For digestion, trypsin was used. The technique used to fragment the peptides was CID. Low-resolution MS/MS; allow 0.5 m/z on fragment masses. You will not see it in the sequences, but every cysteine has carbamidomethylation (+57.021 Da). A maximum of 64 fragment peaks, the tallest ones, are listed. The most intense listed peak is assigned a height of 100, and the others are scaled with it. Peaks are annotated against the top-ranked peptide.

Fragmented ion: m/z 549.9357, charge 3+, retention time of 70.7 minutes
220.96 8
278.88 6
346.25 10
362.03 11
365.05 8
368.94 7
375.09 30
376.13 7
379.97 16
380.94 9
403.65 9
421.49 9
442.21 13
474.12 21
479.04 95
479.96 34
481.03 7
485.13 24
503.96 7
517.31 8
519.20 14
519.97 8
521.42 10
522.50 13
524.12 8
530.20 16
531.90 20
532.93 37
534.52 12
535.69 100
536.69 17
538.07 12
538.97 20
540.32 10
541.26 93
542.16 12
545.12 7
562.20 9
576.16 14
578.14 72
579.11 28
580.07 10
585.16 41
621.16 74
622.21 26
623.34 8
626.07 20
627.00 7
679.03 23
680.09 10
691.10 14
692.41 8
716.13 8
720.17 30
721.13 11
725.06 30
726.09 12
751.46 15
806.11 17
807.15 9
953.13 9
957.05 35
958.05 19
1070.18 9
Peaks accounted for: 365.05 y3+ +FAK, 479.04 y4+ +N, 578.14 y5+ +V, 691.10 y6+ +I, 806.11 y7+ +D, 403.65 y7++, 485.13 y8++ +Y, 692.41 y12++, 679.03 b6+, 421.49 b7++ +Y, 957.05 b8+ +D, 1070.18 b9+ +I, 535.69 b9++, 585.16 b10++ +V, 716.13 b12++ +NF, 751.46 b13++ +A, 576.16 b10-H2O++, 479.96 y4+ 13C, 579.11 y5+ 13C, 680.09 b6+ 13C, 807.15 y7+ 13C, 958.05 b8+ 13C
Candidate: YTVEDAYDIVNFAK
Chance of being right: 99%
Monoisotopic mass: 1646.7828 Da
Precursor mass error: +1.5 ppm
Explained intensity: 46%
Backbone bonds with an ion: 9 of 13
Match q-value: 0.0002
Residues whose order the peaks leave open: Y1-T2, V3-A6